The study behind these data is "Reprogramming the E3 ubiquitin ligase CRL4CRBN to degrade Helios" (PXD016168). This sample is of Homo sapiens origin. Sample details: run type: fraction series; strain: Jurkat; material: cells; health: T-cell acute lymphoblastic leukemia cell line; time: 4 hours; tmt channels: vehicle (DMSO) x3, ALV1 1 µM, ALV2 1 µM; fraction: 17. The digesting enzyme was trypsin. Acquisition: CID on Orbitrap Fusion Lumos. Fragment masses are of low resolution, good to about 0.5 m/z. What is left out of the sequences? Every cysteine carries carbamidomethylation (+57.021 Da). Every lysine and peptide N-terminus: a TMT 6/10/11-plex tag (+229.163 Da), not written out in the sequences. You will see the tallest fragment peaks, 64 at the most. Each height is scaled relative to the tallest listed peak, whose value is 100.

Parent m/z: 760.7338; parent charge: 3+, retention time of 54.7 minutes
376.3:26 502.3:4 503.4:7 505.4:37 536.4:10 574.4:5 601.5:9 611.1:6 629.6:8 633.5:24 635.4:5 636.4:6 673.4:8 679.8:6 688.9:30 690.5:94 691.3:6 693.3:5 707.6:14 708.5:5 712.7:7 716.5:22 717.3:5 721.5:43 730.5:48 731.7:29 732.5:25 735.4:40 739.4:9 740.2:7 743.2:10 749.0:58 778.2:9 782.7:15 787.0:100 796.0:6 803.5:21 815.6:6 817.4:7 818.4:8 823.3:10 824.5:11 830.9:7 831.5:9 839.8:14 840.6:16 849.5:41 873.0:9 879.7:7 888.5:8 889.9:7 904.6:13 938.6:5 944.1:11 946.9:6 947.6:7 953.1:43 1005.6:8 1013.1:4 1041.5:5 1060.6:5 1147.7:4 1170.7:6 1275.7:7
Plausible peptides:
- DQYVNPNSQTTLGQEK	99%
Calculated monoisotopic mass: 2279.1799 Da; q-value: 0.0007; Protein's organism: Homo sapiens; Precursor neutral mass: 2279.180 Da; Order not shown by the fragments: D1-Y3, P6-N7
Ion assignments: 787.0 -> b12-H2O++, 690.5 -> y4, 730.5 -> b11-H2O++, 953.1 -> b15++, 849.5 -> b5, 735.4 -> b4, 505.4 -> y2, 688.9 -> b10++, 376.3 -> y1, 633.5 -> y3, 716.5 -> y11++, 803.5 -> y5, 904.6 -> y6, 824.5 -> b13++, 944.1 -> b15-H2O++, 823.3 -> y13++, 739.4 -> b11++, 831.5 -> b5-H2O, 673.4 -> y4-NH3, 1005.6 -> y7, 888.5 -> b14++, 879.7 -> b14-H2O++, 503.4 -> y7++, 1275.7 -> b9, 796.0 -> b12++, 691.3 -> y4 isotope, 611.1 -> y9++, 815.6 -> b13-H2O++, 636.4 -> b3, 574.4 -> b8++, 1060.6 -> b7, 1147.7 -> b8